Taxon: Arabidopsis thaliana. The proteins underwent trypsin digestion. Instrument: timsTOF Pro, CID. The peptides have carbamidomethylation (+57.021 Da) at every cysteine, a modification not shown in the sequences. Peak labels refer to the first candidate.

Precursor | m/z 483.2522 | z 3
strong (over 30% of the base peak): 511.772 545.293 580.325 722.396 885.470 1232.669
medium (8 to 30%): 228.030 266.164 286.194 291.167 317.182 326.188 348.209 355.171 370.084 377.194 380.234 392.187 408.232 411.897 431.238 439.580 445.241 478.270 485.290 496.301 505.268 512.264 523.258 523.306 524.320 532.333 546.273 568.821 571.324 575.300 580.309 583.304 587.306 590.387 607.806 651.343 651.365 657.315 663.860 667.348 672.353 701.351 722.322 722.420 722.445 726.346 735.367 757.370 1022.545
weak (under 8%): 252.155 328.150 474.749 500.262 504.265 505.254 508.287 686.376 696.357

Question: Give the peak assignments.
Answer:
523.306 y4
580.325 y5
651.365 y6
326.188 y6(2+)
722.396 y7
885.470 y8
1022.545 y9
511.772 y9(2+)
1232.669 y11
667.348 y12(2+)
445.241 y12(3+)
651.343 b12(2+)
286.194 y2-NH3
408.232 b4-H2O
545.293 b5-H2O
546.273 b5-NH3
355.171 b6-NH3(2+)
348.209 PLH internal

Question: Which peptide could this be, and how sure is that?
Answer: NTPLHYAAGYGRK (very strong, 99%)